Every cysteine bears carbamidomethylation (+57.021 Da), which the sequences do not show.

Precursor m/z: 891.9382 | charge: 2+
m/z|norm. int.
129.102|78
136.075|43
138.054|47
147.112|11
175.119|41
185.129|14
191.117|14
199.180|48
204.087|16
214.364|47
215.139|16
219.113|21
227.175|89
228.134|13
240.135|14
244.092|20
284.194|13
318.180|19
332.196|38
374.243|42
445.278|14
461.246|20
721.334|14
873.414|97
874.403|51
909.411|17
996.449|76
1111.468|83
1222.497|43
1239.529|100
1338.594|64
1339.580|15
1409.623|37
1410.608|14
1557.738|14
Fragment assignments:
y1 175.12
y4 461.25
y6 721.33
y8 909.41
y9 996.45
y10 1111.47
y11 1239.53
y12 1338.59
y13 1409.62
b2 227.18
b3 374.24
b4 445.28
y11-NH3 1222.50
a2 199.18
int FA-CO 191.12
int FA 219.11
int VQ 228.13
int QD 244.09
int FAV 318.18
int LFA 332.20
Ranked matches:
1. LLFAVQDSSTMETANR [near certain]
Molecular formula: C75H123N21O27S; Monoisotopic mass: 1781.8618 Da; Mass error: +0.0 ppm; Backbone bonds with an ion: 10 of 15; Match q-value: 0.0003; From protein: Cadherin domain-containing protein (DPMN_035204, A0A9D4MA46); Species: Dreissena polymorpha

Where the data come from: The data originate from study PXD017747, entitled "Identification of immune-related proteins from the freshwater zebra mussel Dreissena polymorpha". The analysed material came from Dreissena polymorpha. Digestion: trypsin. Instrument | Q Exactive HF.